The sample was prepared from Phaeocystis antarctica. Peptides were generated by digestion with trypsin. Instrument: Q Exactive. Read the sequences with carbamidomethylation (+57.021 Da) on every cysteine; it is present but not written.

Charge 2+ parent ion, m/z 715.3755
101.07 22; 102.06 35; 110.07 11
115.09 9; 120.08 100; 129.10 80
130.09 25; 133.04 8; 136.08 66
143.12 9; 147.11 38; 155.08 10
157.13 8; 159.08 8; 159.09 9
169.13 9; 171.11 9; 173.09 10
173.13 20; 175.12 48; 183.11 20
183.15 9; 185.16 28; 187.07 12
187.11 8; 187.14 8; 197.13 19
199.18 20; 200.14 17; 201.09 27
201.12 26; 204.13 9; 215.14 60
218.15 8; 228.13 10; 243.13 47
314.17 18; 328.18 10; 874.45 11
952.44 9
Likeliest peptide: LEAEIDELDALAK
Certainty: 0.90
PTMs: none; Calculated mass: 1428.7348 Da; Mass error: +1.2 ppm; Share of listed intensity explained: 40%; Bond coverage: 5 of 12; Source protein: KIF-binding protein (PANT1444_LOCUS13017, A0A7S0HPI2); Taxon: Phaeocystis antarctica; Measured neutral mass: 1428.736 Da; Order not fixed by the main ion series: L1-E2, E4-I5, D6-L11
Assignments:
  129.10 y1-H2O
  215.14 a2
  243.13 b2
  147.11 y1
  102.06 imm E
  201.12 y2-NH3
  130.09 y1-NH3
  314.17 b3
  200.14 y2-H2O
  874.45 y8
  218.15 y2